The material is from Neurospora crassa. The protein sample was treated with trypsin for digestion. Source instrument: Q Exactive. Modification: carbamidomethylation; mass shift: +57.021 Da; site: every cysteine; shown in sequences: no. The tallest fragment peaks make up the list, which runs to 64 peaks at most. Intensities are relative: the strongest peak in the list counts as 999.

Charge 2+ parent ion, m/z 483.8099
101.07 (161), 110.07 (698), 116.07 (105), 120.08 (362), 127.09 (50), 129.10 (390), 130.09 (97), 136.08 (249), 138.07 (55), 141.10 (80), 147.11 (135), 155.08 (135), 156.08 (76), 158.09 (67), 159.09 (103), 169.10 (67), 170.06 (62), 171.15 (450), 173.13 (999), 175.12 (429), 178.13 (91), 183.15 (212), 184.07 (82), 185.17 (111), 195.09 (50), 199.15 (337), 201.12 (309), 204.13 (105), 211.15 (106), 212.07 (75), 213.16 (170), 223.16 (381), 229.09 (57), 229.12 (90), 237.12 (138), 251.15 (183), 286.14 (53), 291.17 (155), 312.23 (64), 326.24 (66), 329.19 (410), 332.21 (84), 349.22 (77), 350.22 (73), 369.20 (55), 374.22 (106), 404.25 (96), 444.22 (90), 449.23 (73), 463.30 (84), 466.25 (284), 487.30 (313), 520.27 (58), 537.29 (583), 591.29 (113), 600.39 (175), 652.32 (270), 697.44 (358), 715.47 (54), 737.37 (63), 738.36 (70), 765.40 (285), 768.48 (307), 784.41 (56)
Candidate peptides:
1. VVAPILAQR - 0.99
PTMs: none | Molecular formula: C44H79N13O11 | Calculated monoisotopic mass: 965.6022 Da | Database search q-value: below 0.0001 | Taxon: Neurospora crassa | Precursor neutral mass: 965.605 Da
Identified fragments:
101.07  Q immonium
158.09  y1-NH3
171.15  a2
175.12  y1
199.15  b2
349.22  y6^2
374.22  y3
487.30  y4
600.39  y5
697.44  y6
768.48  y7